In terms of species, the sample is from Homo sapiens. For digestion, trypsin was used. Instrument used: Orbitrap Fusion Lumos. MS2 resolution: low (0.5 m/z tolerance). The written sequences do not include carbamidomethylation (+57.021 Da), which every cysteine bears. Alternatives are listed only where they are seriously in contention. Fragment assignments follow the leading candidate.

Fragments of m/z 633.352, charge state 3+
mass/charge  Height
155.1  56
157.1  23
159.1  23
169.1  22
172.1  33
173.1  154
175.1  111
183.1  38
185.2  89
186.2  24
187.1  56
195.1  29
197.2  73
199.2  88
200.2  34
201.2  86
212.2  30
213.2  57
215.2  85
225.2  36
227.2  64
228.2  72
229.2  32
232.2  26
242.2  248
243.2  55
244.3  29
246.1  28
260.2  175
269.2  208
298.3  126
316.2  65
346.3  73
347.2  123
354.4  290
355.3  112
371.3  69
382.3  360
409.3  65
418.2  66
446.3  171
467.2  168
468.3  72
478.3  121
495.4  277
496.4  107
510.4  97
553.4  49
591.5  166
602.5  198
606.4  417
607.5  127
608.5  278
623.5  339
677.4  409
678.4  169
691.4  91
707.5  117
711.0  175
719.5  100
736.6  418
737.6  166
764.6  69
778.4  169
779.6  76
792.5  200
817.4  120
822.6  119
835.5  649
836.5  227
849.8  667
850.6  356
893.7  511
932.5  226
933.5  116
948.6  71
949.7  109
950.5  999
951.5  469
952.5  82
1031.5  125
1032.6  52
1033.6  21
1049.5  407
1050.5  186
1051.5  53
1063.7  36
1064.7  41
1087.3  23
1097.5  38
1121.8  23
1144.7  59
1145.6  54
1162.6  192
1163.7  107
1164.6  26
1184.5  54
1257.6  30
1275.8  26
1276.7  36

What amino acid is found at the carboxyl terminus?
It is lysine (K).

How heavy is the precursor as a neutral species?
M = (m/z − 1.00728) × 3 = 1897.034 Da.

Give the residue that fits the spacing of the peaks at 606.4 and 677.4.
The gap is 71.0, which matches alanine (A), residue mass 71.0.

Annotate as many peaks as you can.
195.1	y3++
225.2	b2-NH3
242.2	b2
260.2	y2
371.3	y3-H2O
418.2	y8++
446.3	y4
510.4	b5
602.5	b12-H2O++
606.4	y5
607.5	y5 isotope
623.5	b6
677.4	y6
678.4	y6 isotope
719.5	b7-NH3
736.6	b7
737.6	b7 isotope
778.4	y7
779.6	y7 isotope
817.4	y8-H2O
835.5	y8
836.5	y8 isotope
849.8	b8
850.6	b8 isotope
932.5	y9-H2O
933.5	y9-H2O isotope
948.6	b9
950.5	y9
951.5	y9 isotope
1031.5	y10-H2O
1049.5	y10
1050.5	y10 isotope
1063.7	b10
1144.7	y11-H2O
1162.6	y11
1163.7	y11 isotope

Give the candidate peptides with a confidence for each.
LKPGNILLVDGTACGEIK
P(correct): 99%
Alternatives: none close

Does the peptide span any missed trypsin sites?
No, none.

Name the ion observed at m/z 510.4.
It is b5 at m/z 510.4: the first 5 residues (LKPGN), charge 1+.

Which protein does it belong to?
Serine/threonine-protein kinase tousled-like 1 (TLK1, Q9UKI8), residues 587 to 604.

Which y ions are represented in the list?
y2, y3, y4, y5, y6, y7, y8, y9, y10 and y11.